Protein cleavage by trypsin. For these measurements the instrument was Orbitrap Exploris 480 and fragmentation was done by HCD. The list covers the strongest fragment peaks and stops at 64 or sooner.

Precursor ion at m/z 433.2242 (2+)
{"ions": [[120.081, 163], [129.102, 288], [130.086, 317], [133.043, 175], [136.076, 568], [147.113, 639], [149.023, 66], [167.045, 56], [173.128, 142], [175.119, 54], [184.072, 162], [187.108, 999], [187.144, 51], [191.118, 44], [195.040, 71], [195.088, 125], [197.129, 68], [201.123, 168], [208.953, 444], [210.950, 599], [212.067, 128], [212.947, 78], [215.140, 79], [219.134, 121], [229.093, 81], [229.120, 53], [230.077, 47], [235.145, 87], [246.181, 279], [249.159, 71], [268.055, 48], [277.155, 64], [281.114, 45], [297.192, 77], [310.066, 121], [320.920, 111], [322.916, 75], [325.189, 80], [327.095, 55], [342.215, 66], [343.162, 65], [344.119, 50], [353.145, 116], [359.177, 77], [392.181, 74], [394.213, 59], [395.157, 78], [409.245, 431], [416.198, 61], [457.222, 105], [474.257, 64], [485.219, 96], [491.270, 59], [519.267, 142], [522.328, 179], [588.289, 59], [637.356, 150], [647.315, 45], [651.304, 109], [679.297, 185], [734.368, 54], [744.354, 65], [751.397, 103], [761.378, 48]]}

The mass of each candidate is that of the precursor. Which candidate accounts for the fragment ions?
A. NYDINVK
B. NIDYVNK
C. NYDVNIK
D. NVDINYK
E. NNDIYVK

Pick E, NNDIYVK.

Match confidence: high, 99%
Peak annotations: 129.10 = y1-H2O; 130.09 = y1-NH3; 136.08 = imm(Y); 147.11 = y1; 212.07 = b2-NH3; 229.09 = b2; 246.18 = y2; 327.10 = b3-NH3; 343.16 = int. NDI; 344.12 = b3; 392.18 = int. DIY; 409.25 = y3; 522.33 = y4; 637.36 = y5; 734.37 = y6-NH3; 751.40 = y6